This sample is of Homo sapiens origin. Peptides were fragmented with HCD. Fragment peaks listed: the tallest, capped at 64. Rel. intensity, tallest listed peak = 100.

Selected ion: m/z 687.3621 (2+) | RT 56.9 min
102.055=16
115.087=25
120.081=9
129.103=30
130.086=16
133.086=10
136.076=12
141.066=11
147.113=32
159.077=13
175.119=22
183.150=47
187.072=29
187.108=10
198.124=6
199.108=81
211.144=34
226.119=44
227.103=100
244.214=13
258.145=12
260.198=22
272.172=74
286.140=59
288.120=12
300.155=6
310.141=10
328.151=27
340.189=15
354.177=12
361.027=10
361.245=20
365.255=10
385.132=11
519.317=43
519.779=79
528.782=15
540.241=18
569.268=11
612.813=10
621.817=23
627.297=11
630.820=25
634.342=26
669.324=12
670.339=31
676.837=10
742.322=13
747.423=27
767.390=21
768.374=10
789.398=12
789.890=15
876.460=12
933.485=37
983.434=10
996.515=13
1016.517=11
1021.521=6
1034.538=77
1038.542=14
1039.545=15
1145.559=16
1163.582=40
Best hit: LPETGELDSATLK
Reliability: 0.99
PTMs: none | Elemental formula: C59H100N14O23 | Calculated monoisotopic mass: 1372.7086 Da | Bond coverage: 11 of 12 | Protein's organism: Homo sapiens | Neutral mass: 1372.710 Da
Marked peaks:
147.11 → y1
260.20 → y2
361.25 → y3
519.32 → y5
634.34 → y6
747.42 → y7
876.46 → y8
933.49 → y9
1034.54 → y10
1163.58 → y11
630.82 → y12++
211.14 → b2
340.19 → b3
627.30 → b6
129.10 → y1-H2O
130.09 → y1-NH3
1145.56 → y11-H2O
621.82 → y12-H2O++
183.15 → a2
288.12 → int(ETG)
300.16 → int(GEL)
310.14 → int(PET-H2O)
328.15 → int(PET)
102.06 → immonium E